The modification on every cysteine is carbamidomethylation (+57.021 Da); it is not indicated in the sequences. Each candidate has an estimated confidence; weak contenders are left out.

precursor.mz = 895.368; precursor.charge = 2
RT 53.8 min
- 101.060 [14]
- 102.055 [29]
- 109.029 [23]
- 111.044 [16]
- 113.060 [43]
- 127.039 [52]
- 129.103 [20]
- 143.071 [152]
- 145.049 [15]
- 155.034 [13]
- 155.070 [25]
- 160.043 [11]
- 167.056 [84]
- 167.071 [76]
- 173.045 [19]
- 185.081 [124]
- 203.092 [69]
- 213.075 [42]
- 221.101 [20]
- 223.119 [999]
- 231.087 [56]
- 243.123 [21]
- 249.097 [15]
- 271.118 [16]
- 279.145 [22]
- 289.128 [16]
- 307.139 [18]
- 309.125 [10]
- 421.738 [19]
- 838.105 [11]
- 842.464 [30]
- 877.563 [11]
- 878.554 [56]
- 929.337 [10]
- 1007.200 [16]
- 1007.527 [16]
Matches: none found
Measured neutral mass: 1788.721 Da

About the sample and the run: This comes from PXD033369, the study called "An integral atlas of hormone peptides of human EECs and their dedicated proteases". The sample was taken from Homo sapiens. Recorded for this sample: genotype: CPE knockout. The analysis was done without digesting the sample with a protease. Mass spectrometer: Orbitrap Exploris 480.